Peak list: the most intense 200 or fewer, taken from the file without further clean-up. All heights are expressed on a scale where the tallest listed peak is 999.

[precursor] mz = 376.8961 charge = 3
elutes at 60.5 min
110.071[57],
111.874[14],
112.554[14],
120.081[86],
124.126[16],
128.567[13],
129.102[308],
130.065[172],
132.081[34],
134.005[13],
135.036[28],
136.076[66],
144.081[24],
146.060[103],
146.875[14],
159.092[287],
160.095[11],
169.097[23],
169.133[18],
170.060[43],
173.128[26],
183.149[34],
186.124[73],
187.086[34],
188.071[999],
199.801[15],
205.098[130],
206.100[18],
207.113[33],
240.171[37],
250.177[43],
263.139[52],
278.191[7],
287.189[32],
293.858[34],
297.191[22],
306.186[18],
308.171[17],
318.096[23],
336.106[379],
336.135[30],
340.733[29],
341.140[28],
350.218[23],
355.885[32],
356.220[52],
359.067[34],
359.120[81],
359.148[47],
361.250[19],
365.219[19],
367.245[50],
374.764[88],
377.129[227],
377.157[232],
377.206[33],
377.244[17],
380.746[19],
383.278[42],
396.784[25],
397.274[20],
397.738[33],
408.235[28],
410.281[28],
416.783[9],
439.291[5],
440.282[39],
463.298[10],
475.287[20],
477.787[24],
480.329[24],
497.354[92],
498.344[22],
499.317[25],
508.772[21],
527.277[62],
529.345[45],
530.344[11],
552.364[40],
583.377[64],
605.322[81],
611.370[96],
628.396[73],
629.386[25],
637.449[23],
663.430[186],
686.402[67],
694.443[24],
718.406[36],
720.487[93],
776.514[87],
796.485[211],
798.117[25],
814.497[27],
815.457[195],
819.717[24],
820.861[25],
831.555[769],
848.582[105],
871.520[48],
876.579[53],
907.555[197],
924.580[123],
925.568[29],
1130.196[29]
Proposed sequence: KGKPIRIMW
Match confidence: almost certain, 99%
Mods: none
Formula: C53H89N15O10S
Mass error: +2.4 ppm
Matched intensity: 23%
Cleavages seen: 7 of 8
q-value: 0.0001
Precursor neutral mass: 1127.666 Da
Stretches of unproven order: K1-G2
Fragment assignments: 205.098 y1, 336.135 y2, 605.322 y4, 718.406 y5, 815.457 y6, 408.235 y6++, 186.124 b2, 340.733 b6++, 397.274 b7++, 924.580 b8, 187.086 y1-H2O, 169.097 b2-NH3, 297.191 b3-NH3, 663.430 b6-NH3, 776.514 b7-NH3, 907.555 b8-NH3, 367.245 int(PIR), 383.278 int(IRI), 480.329 int(PIRI), 611.370 int(PIRIM), 159.092 W immonium, 160.095 W immonium 13C, 206.100 y1 13C

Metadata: The sample material stems from Homo sapiens. HLA class I immunopeptidomics of primary colorectal tumours was combined with matched RNA-seq. The aim was to find tumour-associated and aberrantly expressed tumour-specific antigens, and to test whether microsatellite-stable tumours are antigen poor compared with microsatellite-unstable ones. Each tumour gave one immunoprecipitation, injected twice. Recorded for this sample: material: primary tumor tissue (colon); clinical group: colorectal adenocarcinoma; extract: HLA class I peptides (W6/32 immunoprecipitation). Measurement was carried out with no protease digestion. For these measurements the instrument was Orbitrap Ascend.